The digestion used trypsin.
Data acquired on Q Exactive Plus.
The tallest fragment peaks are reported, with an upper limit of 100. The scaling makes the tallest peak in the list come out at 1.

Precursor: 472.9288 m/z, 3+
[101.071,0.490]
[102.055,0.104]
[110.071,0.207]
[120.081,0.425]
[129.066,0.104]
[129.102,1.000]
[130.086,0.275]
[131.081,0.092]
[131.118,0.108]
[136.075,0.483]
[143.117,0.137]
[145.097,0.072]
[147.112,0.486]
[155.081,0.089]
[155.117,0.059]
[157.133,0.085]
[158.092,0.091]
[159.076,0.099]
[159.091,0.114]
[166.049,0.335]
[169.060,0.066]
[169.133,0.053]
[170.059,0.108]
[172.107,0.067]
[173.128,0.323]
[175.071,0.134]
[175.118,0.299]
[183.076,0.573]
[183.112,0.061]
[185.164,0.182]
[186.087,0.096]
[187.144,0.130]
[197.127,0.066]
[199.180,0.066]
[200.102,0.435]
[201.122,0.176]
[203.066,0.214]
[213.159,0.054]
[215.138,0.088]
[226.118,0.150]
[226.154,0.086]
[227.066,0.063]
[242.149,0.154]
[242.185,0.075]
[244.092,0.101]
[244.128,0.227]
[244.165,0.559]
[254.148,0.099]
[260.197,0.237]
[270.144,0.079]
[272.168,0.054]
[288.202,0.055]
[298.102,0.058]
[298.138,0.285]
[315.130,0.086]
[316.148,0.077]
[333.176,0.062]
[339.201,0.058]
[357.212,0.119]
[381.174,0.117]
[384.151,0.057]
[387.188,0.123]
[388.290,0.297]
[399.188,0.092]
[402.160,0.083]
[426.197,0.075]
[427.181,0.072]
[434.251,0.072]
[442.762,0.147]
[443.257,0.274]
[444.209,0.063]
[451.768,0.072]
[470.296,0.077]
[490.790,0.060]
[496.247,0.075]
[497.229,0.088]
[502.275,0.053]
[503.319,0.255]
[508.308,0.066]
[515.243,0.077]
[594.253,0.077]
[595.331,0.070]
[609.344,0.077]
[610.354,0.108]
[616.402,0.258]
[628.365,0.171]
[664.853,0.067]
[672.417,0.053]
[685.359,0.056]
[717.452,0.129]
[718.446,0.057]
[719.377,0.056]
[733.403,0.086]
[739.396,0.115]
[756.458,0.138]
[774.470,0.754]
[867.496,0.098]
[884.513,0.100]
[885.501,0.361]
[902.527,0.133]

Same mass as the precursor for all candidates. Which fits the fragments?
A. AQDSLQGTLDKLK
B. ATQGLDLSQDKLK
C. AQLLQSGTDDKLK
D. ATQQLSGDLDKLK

The answer is A. Matched b and y ions stand at 15 for A, 4 for B, 7 for C and 5 for D.

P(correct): 0.99
Assigned peaks: imm(Q) at 101.071, y1-H2O at 129.102, y1-NH3 at 130.086, y1 at 147.112, a2 at 172.107, b2-NH3 at 183.076, b2 at 200.102, y2-H2O at 242.185, y2 at 260.197, b3-NH3 at 298.102, internal-DSL-H2O at 298.138, b3 at 315.130, internal-DSL at 316.148, internal-LDK at 357.212, b4-H2O at 384.151, internal-GTLD at 387.188, y3 at 388.290, b4 at 402.160, y8-H2O^2 at 442.762, y8-NH3^2 at 443.257, internal-QDSL at 444.209, y8^2 at 451.768, internal-LDKL at 470.296, b5-H2O at 497.229, y4 at 503.319, y9^2 at 508.308, b5 at 515.243, y11^2 at 609.344, y5 at 616.402, y12-NH3^2 at 664.853, y6 at 717.452, y7-H2O at 756.458, y7 at 774.470, y8-H2O at 884.513, y8-NH3 at 885.501, y8 at 902.527